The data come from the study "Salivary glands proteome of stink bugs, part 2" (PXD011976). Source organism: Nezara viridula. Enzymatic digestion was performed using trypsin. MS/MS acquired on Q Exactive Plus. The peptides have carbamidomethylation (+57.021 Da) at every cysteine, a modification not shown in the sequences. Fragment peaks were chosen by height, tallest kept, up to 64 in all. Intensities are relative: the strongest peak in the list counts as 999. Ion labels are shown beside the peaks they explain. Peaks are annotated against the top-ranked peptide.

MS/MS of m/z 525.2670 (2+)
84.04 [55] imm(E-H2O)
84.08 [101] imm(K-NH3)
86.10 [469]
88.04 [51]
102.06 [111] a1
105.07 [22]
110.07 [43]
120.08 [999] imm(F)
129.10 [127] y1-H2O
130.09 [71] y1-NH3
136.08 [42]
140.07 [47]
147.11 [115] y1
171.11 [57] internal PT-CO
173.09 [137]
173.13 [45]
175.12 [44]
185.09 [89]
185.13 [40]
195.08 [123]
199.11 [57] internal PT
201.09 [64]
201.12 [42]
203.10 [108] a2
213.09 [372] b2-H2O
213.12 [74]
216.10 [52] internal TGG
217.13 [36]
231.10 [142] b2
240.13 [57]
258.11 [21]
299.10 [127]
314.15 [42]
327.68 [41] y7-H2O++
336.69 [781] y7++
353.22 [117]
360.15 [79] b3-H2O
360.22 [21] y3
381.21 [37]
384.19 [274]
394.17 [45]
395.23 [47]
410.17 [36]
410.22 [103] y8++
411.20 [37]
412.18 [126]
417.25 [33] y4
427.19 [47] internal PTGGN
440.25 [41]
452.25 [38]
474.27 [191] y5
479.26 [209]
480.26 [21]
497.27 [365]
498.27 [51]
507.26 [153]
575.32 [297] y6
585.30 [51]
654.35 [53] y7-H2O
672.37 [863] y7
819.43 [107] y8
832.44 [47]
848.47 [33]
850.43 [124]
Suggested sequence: ETFPTGGNVK - 99%
Modifications: none
Monoisotopic mass: 1048.5189 Da
Error: +0.5 ppm
Bond coverage: 7 of 9
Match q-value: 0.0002
Source protein: Cytosol aminopeptidase domain-containing protein (NEZAVI_LOCUS5219, A0A9P0H0V7)
Protein's organism: Nezara viridula